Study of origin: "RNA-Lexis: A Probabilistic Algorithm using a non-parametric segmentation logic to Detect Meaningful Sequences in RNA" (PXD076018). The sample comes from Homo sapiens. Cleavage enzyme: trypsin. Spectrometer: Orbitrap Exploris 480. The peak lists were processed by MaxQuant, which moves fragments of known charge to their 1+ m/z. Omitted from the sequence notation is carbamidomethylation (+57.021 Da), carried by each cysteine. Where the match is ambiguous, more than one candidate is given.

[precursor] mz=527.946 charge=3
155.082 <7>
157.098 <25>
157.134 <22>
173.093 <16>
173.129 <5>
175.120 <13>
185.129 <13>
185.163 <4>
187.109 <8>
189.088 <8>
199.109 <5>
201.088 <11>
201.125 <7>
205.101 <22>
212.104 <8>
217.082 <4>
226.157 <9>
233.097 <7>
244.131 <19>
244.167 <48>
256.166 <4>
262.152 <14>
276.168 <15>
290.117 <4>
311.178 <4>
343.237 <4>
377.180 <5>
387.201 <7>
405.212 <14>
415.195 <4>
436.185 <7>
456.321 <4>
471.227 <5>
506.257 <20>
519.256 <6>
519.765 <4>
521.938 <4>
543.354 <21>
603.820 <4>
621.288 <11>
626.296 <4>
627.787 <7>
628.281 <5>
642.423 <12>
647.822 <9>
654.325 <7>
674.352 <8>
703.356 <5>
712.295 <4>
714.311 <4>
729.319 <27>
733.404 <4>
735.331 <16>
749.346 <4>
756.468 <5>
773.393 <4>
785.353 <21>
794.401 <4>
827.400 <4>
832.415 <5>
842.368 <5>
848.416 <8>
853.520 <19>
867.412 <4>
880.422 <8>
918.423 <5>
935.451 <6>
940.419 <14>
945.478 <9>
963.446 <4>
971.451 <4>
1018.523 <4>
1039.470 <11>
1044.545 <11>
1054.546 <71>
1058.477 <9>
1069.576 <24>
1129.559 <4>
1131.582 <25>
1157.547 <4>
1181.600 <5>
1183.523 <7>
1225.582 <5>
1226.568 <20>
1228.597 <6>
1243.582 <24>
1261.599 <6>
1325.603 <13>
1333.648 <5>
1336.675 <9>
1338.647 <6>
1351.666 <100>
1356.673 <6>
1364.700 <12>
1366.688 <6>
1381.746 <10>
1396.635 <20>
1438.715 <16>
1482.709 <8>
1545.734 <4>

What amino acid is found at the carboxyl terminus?
Lysine, i.e. K.

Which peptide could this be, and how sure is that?
AENKGNDPNVSLVPK - 99%

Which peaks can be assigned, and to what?
173.093 (a(2)), 201.088 (b(2)), 226.157 (y(2)-H2O), 244.167 (y(2)), 343.237 (y(3)), 415.195 (int KGND), 456.321 (y(4)), 521.938 (parent-H2O³⁺), 543.354 (y(5)), 642.423 (y(6)), 712.295 (b(7)-NH3), 729.319 (b(7)), 756.468 (y(7)), 853.520 (y(8)), 940.419 (b(9)), 1381.746 (y(13))

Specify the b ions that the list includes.
b2, b7 and b9.

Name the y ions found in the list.
y2, y3, y4, y5, y6, y7, y8 and y13.

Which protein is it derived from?
Protein PRRC2A (PRRC2A, P48634), residues 67 to 81.